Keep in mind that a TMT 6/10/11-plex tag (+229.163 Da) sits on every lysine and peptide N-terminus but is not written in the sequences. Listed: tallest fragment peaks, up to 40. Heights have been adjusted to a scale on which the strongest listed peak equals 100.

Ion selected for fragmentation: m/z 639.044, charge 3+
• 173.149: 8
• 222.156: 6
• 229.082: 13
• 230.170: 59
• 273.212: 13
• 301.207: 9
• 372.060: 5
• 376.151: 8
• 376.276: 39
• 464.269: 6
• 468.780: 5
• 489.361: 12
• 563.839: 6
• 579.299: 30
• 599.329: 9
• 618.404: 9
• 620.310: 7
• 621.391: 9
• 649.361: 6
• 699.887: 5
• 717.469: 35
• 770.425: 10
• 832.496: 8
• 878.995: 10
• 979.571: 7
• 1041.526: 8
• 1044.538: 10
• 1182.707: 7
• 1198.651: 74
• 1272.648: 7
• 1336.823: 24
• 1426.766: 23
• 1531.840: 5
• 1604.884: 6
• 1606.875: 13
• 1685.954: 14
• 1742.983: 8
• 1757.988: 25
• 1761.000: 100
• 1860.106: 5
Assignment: AYDKFDVEIK
P(correct): 99%
Modified residues: only the fixed ones
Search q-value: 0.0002
Precursor neutral mass: 1914.110 Da
Order not shown by the fragments: none
Peak annotations:
| m/z | ion |
|---|---|
| 230.170 | tag ion |
| 273.212 | a1 |
| 301.207 | b1 |
| 376.276 | y1 |
| 464.269 | b2 |
| 468.780 | b4++ |
| 489.361 | y2 |
| 579.299 | b3 |
| 618.404 | y3 |
| 649.361 | b7++ |
| 717.469 | y4 |
| 770.425 | b9++ |
| 832.496 | y5 |
| 979.571 | y6 |
| 1198.651 | b6 |
| 1336.823 | y7 |
| 1426.766 | b8 |

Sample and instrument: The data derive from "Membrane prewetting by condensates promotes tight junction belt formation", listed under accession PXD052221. The biological source of the sample is Canis lupus familiaris. Sample conditions: strain: MDCK-II. Proteins were subjected to digestion with trypsin. Run on Orbitrap Fusion Lumos.